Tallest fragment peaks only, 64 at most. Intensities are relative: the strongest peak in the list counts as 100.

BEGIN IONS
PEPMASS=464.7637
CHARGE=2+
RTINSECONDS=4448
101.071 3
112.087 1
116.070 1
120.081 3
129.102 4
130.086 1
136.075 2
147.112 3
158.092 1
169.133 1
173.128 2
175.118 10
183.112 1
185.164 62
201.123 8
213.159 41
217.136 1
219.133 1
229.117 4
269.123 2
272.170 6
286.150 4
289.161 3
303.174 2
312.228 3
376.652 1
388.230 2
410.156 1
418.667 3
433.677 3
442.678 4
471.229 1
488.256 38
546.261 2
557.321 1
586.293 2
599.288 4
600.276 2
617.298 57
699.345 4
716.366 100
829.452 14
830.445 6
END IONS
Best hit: VLVEGQQR
Confidence: near certain
Runners-up: none found
Modifications: none
Chemical formula: C39H69N13O13
Calculated monoisotopic mass: 927.5138 Da
Protein: Lon protease (lon, Q9KQS8)
Protein positions: 90-97
Protein's organism: Vibrio cholerae
Observed mass: 927.513 Da
Stretches of unproven order: G5-Q6
Peak annotations: 716.366 [y6], 185.164 [a2], 617.298 [y5], 213.159 [b2], 488.256 [y4], 829.452 [y7], 175.118 [y1], 201.123 [internal-VE-28], 229.117 [internal-VE], 699.345 [y6-17], 286.150 [y2-17], 599.288 [y5-18], 101.071 [Imm-Q], 312.228 [b3], 303.174 [y2], 600.276 [y5-17], 471.229 [y4-17], 112.087 [Imm-R-17], 158.092 [y1-17]

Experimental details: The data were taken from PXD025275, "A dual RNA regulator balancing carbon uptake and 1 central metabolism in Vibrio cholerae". The sample was sourced from Vibrio cholerae O1 biovar El Tor str. N16961. Recorded for this sample: material: cell lysate immunoprecipitate; genotype: wild type with SPA-tagged vcdP over-expression plasmid; treatment: anti-FLAG pull-down; medium: LB; time: mid-log phase. Protease for the digest: trypsin. The mass spectrometer used was Q Exactive Plus, with HCD as the fragmentation method.